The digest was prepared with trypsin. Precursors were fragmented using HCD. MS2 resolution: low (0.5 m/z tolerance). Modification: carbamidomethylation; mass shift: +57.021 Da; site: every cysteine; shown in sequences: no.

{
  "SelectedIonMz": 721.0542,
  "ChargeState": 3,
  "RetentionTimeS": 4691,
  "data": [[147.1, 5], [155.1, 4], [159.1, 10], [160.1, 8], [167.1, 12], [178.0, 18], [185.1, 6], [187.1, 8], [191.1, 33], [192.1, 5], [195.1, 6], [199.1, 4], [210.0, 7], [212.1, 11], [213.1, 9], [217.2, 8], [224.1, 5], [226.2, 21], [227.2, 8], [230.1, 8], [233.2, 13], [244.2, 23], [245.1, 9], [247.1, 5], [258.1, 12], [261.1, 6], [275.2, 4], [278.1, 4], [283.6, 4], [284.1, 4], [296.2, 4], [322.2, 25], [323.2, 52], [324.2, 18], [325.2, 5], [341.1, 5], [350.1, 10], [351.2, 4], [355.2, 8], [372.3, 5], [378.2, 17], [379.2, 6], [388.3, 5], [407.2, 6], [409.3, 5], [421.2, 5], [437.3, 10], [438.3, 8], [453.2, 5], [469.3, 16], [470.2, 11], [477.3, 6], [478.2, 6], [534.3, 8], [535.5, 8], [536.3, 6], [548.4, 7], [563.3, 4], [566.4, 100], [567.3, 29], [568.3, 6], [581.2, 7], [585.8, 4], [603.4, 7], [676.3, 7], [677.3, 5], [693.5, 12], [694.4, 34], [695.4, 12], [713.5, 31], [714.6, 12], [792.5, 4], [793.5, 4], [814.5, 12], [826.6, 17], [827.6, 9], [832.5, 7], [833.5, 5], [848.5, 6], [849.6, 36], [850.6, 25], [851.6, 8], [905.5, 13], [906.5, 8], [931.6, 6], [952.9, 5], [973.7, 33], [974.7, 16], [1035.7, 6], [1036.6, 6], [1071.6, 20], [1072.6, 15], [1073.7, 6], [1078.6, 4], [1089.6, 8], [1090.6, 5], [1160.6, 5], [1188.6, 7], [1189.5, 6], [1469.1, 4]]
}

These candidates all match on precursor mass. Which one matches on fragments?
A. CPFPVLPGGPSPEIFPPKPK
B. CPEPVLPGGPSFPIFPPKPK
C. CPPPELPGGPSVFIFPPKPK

Choice C (CPPPELPGGPSVFIFPPKPK). The matched b and y ions number 14 for A, 14 for B and 20 for C.

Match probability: 99%
Peaks accounted for: 147.1: y1; 226.2: y2-18; 230.1: a2; 244.2: y2; 258.1: b2; 355.2: b3; 372.3: y3; 469.3: y4; 548.4: y5-18; 563.3: b5-18; 566.4: y5; 567.3: y5 iso1; 581.2: b5; 585.8: b12-18(2+); 676.3: b6-18; 694.4: b6; 695.4: b6 iso1; 713.5: y6; 714.6: y6 iso1; 826.6: y7; 827.6: y7 iso1; 848.5: b8; 905.5: b9; 906.5: b9 iso1; 973.7: y8; 974.7: y8 iso1; 1071.6: b11-18; 1089.6: b11; 1090.6: b11 iso1; 1188.6: b12; 1189.5: b12 iso1